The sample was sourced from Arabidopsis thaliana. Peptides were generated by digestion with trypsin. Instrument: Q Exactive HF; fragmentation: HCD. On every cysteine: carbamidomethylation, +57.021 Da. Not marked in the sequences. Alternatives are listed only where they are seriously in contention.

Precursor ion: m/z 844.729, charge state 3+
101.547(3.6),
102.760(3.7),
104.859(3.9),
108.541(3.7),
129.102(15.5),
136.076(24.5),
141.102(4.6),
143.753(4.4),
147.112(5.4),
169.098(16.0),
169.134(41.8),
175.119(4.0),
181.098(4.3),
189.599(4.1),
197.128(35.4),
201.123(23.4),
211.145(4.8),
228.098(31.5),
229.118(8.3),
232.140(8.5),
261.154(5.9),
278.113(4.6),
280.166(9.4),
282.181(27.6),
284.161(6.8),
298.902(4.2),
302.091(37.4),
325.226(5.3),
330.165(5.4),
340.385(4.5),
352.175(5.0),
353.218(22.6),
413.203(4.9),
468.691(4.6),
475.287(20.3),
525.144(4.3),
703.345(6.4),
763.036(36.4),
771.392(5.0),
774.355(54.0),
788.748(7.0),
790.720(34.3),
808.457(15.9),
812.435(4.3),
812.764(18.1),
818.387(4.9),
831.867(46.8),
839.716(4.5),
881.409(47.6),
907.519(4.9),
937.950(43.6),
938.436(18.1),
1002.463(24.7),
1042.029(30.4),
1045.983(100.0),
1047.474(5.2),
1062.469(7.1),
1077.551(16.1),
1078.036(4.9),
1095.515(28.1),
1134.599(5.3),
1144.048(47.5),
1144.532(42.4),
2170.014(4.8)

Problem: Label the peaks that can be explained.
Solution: 175.119 [y1+ +R]; 232.140 [y2+ +G]; 181.098 [y3++ +E]; 703.345 [y6+ +ERG]; 352.175 [y6++]; 818.387 [y7+ +D]; 774.355 [y14++]; 831.867 [y15++ +D]; 881.409 [y16++ +V]; 937.950 [y17++ +L]; 1002.463 [y18++ +E]; 1045.983 [y19++ +S]; 1095.515 [y20++ +V]; 1144.048 [y21++ +P]; 763.036 [y21+++]; 771.392 [b8+]; 228.098 [b3-H2O+]; 169.134 [int. PV-CO]; 197.128 [int. PV]; 284.161 [int. PVS]; 330.165 [int. SEL]; 413.203 [int. PVSE]

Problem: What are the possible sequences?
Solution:
1. GSTPVSELVDGQITSQDDERGEGR | very strong, 99%